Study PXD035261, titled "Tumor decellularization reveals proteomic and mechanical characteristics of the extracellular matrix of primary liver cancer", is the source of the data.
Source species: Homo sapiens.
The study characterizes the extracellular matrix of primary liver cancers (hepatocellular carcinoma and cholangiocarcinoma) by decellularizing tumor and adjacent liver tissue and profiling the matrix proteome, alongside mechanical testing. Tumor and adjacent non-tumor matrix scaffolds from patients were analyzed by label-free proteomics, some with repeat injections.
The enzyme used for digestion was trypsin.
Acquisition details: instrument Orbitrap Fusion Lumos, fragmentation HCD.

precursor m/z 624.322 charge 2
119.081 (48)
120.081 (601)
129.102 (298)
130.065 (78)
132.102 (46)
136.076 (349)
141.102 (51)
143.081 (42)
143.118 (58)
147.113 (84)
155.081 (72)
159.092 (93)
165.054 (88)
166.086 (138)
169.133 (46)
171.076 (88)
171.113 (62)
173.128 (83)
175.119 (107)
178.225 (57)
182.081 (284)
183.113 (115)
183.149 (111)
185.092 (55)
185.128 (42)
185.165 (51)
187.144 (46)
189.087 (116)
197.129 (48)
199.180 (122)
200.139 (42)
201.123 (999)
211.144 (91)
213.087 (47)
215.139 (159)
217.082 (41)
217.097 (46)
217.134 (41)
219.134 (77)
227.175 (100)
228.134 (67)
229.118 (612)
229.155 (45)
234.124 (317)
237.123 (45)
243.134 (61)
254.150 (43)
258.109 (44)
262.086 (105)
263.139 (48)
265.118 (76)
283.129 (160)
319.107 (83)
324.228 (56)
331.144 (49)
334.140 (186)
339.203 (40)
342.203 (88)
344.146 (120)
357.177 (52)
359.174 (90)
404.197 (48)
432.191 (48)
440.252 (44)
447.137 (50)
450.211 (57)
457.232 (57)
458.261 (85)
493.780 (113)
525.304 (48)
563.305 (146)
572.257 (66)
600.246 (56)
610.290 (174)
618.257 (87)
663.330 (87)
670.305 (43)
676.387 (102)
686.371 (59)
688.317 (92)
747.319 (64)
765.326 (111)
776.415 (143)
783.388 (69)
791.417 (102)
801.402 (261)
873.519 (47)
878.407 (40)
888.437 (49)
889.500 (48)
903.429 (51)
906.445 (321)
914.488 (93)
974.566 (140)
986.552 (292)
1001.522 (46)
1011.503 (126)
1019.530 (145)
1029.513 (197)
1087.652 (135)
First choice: DLIDDLKSELS
Assignment confidence: confident
PTMs: none | Theoretical neutral mass: 1246.6293 Da | Source protein: Annexin A4 (ANXA4, P09525) | Organism: Homo sapiens | Precursor neutral mass: 1246.629 Da | Specificity: one end was not made by the enzyme
Assigned peaks:
m/z 201.123: a2
m/z 219.134: y2
m/z 229.118: b2
m/z 342.203: b3
m/z 344.146: internal IDD
m/z 457.232: b4
m/z 458.261: internal LKSE
m/z 563.305: y5
m/z 572.257: b5
m/z 676.387: y6
m/z 791.417: y7
m/z 888.437: y8-H2O
m/z 906.445: y8
m/z 1001.522: y9-H2O
m/z 1011.503: b9-H2O
m/z 1019.530: y9
m/z 1029.513: b9